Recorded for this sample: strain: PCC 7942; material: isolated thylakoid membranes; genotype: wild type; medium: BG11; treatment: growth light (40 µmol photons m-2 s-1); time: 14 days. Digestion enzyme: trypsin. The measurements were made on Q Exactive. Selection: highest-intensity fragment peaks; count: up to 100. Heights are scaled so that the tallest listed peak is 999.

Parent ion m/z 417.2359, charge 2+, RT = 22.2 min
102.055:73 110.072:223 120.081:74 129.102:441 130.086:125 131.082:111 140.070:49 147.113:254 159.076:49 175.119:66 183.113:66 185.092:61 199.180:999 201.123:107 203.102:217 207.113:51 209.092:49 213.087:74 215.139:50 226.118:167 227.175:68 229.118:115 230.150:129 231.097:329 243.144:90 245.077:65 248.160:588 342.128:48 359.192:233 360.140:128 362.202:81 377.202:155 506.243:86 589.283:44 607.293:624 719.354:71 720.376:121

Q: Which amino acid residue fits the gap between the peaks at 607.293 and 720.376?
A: The difference is 113.083, which corresponds to leucine or isoleucine (L/I), residue mass 113.084.

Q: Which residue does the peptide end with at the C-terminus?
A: K = lysine.

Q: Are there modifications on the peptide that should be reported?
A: No.

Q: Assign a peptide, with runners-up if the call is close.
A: LITEETK, 0.99

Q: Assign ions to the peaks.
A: imm E 102.055 | y1-H2O+ 129.102 | y1-NH3+ 130.086 | y1+ 147.113 | a2+ 199.180 | TE-CO internal 203.102 | TE-H2O internal 213.087 | IT internal 215.139 | b2+ 227.175 | y2-H2O+ 230.150 | TE internal 231.097 | y2+ 248.160 | TEE-H2O internal 342.128 | y3-H2O+ 359.192 | TEE internal 360.140 | y3+ 377.202 | y4+ 506.243 | y5-H2O+ 589.283 | y5+ 607.293 | y6+ 720.376

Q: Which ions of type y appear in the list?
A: y1, y2, y3, y4, y5 and y6.

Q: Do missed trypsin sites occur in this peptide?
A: Zero missed sites.

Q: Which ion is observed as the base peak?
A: What appears at m/z 199.180 is a2+, namely the first 2 residues (LI), charge 1+, minus CO.

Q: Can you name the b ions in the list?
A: b2.